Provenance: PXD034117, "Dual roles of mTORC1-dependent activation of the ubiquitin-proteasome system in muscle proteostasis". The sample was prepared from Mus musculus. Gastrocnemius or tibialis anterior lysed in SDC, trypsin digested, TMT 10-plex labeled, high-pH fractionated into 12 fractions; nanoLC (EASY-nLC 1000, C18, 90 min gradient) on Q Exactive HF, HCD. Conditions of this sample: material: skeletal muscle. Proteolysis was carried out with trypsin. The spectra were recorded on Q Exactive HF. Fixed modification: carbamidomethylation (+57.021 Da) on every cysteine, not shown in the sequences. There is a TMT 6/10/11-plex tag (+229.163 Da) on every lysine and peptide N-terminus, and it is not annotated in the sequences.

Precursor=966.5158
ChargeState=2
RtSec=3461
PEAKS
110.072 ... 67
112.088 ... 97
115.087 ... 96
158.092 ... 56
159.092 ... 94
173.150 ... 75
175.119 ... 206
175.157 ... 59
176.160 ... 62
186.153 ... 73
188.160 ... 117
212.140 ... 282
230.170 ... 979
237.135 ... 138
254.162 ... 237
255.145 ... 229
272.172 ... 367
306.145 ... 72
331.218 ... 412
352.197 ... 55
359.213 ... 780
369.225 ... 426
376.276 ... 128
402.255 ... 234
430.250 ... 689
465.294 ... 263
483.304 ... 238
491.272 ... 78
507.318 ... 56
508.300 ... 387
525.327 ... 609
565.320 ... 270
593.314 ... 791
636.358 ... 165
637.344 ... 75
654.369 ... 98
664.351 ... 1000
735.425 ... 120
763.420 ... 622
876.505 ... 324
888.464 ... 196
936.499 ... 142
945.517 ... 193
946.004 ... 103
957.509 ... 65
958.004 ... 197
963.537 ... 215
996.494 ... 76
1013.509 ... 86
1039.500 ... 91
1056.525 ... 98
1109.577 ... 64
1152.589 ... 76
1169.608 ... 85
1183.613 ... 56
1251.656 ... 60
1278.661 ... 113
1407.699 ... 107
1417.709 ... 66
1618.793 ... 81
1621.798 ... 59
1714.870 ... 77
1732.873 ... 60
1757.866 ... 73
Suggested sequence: EAYAVLSWEEPRPR, probability 0.99
Elemental formula: C85[13C]4H135N22[15N]O25 | Calculated monoisotopic mass: 1931.0104 Da | Precursor error: +3.4 ppm
Explained peaks:
y1 175.119
y2 272.172
y4 525.327
y5 654.369
y8 1056.525
y9 1169.608
b1 359.213
b2 430.250
b3 593.314
b4 664.351
b5 763.420
b6 876.505
b7 963.537
b9 1278.661
b10 1407.699
y1-NH3 158.092
y2-H2O 254.162
y2-NH3 255.145
y4-H2O 507.318
y4-NH3 508.300
y5-H2O 636.358
y5-NH3 637.344
y8-NH3 1039.500
y9-NH3 1152.589
y10-NH3 1251.656
a1 331.218
a2 402.255
a3 565.320
a5 735.425
p-H2O^2 957.509
p-NH3^2 958.004
internal AYA 306.145
imm R-NH3 112.088
imm W 159.092
tag ion 230.170